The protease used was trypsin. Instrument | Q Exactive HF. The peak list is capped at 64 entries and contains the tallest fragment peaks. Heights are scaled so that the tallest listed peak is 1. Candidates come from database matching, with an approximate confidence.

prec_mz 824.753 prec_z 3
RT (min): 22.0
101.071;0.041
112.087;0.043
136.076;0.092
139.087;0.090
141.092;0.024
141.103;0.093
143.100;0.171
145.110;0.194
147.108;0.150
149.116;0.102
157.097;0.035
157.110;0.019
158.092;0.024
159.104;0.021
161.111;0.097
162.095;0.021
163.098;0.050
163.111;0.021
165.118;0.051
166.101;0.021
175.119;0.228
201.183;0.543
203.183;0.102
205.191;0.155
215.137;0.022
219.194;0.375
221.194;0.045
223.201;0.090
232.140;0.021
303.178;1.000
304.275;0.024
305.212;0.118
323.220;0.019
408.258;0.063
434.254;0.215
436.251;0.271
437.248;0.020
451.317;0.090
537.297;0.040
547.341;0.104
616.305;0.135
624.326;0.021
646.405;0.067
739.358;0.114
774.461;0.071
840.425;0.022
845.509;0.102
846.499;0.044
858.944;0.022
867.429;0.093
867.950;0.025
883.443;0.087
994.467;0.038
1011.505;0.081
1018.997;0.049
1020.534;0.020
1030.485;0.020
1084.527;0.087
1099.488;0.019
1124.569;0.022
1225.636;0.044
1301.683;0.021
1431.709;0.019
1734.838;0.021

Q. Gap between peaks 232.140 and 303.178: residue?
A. The step is 71.038; alanine (A) has residue mass 71.037 and matches it.

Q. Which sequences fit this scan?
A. (itraq8)-MTSDQYSLTIQGARPTDAGR, secure

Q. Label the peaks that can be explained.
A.
| m/z | ion |
|---|---|
| 303.178 | y3 |
| 436.251 | b1 |
| 175.119 | y1 |
| 616.305 | y6 |
| 305.212 | intact tag |
| 739.358 | b4 |
| 867.429 | b5 |
| 136.076 | imm Y |
| 883.443 | y9-NH3 |
| 1011.505 | y10-NH3 |
| 408.258 | a1 |
| 1018.997 | y19^2 |
| 1225.636 | y12-NH3 |
| 112.087 | imm R-NH3 |
| 101.071 | imm Q |
| 537.297 | b2 |
| 158.092 | y1-NH3 |
| 858.944 | y16-NH3^2 |
| 1124.569 | y11-NH3 |
| 624.326 | b3 |
| 232.140 | y2 |
| 1030.485 | b6 |
| 157.110 | y1-H2O |
| 1099.488 | b7-H2O |

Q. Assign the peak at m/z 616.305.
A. Ion: y6. m/z: 616.305. Corresponds to the last 6 residues (PTDAGR), charge 1+.

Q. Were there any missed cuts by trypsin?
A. Count: 0.

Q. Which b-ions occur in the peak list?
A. b1, b2, b3, b4, b5 and b6.

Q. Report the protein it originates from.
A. Immunoglobulin superfamily member 3 (A0A3Q1EDA5), residues 920 to 939.